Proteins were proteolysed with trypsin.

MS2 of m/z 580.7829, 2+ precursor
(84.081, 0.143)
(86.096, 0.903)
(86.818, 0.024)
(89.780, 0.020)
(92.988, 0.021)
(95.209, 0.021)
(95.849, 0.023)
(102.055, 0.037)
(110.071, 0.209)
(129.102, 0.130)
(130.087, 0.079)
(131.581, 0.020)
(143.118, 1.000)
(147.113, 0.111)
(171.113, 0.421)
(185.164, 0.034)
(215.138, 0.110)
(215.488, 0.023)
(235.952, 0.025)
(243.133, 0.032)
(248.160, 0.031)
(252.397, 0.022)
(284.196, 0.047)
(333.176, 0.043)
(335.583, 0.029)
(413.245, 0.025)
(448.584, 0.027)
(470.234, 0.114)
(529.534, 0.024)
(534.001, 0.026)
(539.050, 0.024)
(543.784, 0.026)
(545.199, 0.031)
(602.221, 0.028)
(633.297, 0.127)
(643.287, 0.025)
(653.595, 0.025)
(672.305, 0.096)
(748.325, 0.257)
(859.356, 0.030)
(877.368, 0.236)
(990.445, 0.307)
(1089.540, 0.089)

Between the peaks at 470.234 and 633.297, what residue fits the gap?
The residue matching the gap of 163.063 is tyrosine (Y), residue mass 163.063.

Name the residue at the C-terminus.
That is lysine (K).

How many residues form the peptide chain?
10 amino acid residues.

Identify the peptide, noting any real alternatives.
AVLEDYHGEK, very strong

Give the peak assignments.
mz,ion
84.08,Imm-K-NH3
86.10,Imm-L/I
102.06,Imm-E
110.07,Imm-H
129.10,y1-H2O
130.09,y1-NH3
143.12,a2
147.11,y1
171.11,b2
215.14,internal-LE-CO
243.13,internal-LE
284.20,b3
333.18,y3
470.23,y4
545.20,internal-EDYH
633.30,y5
748.33,y6
859.36,y7-H2O
877.37,y7
990.45,y8

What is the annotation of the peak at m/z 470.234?
Peak m/z 470.234 -> y4: the last 4 residues (HGEK), charge 1+.

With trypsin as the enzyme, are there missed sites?
No missed cleavages.

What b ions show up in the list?
b2 and b3.

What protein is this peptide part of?
Isoleucine--tRNA ligase (ileS, P56456, Helicobacter pylori), residues 550 to 559.